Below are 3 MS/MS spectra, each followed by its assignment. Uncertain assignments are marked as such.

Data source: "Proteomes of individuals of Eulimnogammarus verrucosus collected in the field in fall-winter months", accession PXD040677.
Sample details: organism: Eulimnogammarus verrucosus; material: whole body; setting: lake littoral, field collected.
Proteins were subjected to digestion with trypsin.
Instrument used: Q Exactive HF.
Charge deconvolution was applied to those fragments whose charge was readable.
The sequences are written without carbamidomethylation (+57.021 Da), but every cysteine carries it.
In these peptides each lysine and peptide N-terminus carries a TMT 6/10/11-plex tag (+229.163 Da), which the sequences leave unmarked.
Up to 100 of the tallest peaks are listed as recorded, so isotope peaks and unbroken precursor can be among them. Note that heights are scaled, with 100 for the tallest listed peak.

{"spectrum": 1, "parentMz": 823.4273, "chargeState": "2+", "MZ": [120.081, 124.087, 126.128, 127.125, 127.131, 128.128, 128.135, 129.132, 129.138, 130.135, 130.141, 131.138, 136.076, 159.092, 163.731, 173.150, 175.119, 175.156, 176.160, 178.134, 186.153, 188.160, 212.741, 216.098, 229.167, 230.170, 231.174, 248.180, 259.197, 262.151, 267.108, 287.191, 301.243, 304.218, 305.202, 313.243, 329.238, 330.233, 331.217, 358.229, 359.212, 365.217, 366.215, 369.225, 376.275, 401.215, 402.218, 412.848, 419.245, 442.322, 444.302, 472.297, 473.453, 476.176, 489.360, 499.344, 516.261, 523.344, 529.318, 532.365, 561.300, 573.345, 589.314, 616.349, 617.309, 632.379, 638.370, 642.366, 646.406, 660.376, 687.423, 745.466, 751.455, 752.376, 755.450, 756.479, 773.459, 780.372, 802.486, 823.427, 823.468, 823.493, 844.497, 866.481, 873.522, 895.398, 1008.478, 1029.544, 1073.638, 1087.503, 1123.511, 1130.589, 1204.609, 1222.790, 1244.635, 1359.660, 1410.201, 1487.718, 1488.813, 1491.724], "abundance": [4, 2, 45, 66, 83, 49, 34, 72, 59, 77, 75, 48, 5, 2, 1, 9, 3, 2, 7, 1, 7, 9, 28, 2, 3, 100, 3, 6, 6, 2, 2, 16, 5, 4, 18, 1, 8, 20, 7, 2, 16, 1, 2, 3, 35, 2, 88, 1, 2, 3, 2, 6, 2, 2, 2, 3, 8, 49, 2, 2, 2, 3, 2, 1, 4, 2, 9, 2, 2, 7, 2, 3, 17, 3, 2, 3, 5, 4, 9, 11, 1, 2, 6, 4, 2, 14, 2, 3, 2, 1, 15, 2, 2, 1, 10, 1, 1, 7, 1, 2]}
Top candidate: GDNTYDLDFK
Confidence: 99%
Elemental formula: C68[13C]8H114N14[15N]2O24
Fragment ions: 120.081 is F immonium, 126.128 is reporter ion, 127.125 is reporter ion, 127.131 is reporter ion, 128.128 is reporter ion, 128.135 is reporter ion, 129.132 is reporter ion, 129.138 is reporter ion, 130.135 is reporter ion, 130.141 is reporter ion, 131.138 is reporter ion, 136.076 is Y immonium, 216.098 is internal NT, 230.170 is intact tag, 231.174 is intact tag 13C, 259.197 is a1+, 287.191 is b1+, 376.275 is y1+, 402.218 is b2+, 516.261 is b3+, 523.344 is y2+, 589.314 is a4+, 617.309 is b4+, 638.370 is y3+, 751.455 is y4+, 752.376 is a5+, 780.372 is b5+, 823.427 is precursor++, 866.481 is y5+, 895.398 is b6+, 1008.478 is b7+, 1029.544 is y6+, 1123.511 is b8+, 1130.589 is y7+, 1244.635 is y8+, 1359.660 is y9+

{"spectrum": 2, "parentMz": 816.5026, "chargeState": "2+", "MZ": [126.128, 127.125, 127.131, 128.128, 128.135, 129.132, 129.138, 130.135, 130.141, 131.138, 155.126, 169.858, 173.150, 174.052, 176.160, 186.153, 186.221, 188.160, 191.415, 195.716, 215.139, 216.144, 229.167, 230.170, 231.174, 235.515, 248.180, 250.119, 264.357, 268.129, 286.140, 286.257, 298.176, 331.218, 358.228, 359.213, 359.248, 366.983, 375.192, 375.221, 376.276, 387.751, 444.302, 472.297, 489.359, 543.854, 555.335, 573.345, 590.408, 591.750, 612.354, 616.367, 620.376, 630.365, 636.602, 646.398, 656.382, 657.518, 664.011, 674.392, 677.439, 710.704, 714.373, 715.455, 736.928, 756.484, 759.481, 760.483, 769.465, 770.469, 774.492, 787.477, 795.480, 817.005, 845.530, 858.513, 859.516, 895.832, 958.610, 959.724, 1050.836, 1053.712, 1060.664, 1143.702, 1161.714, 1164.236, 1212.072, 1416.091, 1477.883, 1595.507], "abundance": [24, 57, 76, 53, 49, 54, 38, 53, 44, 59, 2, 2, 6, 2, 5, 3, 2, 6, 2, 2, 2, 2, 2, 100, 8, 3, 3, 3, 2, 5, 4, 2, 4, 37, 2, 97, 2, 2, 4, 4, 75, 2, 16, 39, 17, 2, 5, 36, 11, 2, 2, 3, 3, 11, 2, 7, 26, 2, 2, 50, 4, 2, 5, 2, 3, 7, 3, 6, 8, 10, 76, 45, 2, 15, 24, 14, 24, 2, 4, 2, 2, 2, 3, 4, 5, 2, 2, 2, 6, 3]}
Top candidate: EITTLAPSTIK
Confidence: 80%
Other possibilities: EITTLAPSTLK (prob. 15%)
Fragment ions for the leading candidate: 126.128 is reporter ion, 127.125 is reporter ion, 127.131 is reporter ion, 128.128 is reporter ion, 128.135 is reporter ion, 129.132 is reporter ion, 129.138 is reporter ion, 130.135 is reporter ion, 130.141 is reporter ion, 131.138 is reporter ion, 215.139 is internal IT, 230.170 is intact tag, 231.174 is intact tag 13C, 268.129 is internal PST-H2O, 286.140 is internal PST, 331.218 is a1+, 359.213 is b1+, 359.248 is y1-NH3+, 376.276 is y1+, 387.751 is y5++, 444.302 is a2+, 472.297 is b2+, 489.359 is y2+, 555.335 is b3-H2O+, 573.345 is b3+, 590.408 is y3+, 646.398 is a4+, 656.382 is b4-H2O+, 674.392 is b4+, 677.439 is y4+, 756.484 is y5-H2O+, 759.481 is a5+, 769.465 is b5-H2O+, 774.492 is y5+, 787.477 is b5+, 845.530 is y6+, 858.513 is b6+, 958.610 is y7+

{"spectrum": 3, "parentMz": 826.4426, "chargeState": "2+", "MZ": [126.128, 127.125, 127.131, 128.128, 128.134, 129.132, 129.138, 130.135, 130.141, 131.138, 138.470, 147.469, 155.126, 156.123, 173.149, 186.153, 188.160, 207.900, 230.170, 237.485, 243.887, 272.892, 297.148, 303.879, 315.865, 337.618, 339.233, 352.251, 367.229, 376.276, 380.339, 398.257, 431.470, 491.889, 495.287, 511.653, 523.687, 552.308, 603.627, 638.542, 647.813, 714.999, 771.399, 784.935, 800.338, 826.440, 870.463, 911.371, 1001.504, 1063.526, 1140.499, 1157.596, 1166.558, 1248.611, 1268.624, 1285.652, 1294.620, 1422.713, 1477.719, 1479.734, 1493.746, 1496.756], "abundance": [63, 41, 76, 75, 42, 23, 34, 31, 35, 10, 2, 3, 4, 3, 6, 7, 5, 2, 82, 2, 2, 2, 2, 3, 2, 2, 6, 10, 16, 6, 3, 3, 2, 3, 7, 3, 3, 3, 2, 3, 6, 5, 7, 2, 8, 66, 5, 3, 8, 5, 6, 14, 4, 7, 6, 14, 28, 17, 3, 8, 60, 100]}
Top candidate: unidentified